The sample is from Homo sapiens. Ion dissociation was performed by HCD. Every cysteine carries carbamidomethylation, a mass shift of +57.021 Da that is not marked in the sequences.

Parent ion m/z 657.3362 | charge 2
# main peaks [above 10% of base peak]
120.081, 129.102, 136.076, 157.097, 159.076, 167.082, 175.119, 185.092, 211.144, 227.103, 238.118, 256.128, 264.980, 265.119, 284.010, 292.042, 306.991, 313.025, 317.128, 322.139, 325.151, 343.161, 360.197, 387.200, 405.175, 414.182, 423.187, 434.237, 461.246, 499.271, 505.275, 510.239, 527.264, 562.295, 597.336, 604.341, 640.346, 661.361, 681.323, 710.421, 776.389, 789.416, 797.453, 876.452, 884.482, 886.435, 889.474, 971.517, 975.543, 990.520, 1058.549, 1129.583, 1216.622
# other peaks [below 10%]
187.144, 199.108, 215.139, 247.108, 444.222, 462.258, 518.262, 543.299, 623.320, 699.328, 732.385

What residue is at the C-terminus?
R, that is, arginine.

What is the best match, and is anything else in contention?
1) PSASSSSLPLPDR: 99%

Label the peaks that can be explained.
a2	157.097
b2-H2O	167.082
y1	175.119
b2	185.092
b3-H2O	238.118
b3	256.128
b4-H2O	325.151
b4	343.161
y3	387.200
y8-NH3(2+)	434.237
y5	597.336
b8-H2O	699.328
y6	710.421
y7	797.453
y8	884.482
y9	971.517
y10	1058.549
y11	1129.583
y12	1216.622

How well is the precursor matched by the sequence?
We calculate m/z 657.3384, so the error is -3.4 ppm.

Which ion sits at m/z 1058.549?
For m/z 1058.549, the assignment is y10: the last 10 residues (SSSSLPLPDR), charge 1+.

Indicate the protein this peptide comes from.
Insulin-like growth factor 1 receptor (IGF1R, P08069), residues 1307 to 1319.

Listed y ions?
y1, y3, y5, y6, y7, y8, y9, y10, y11 and y12.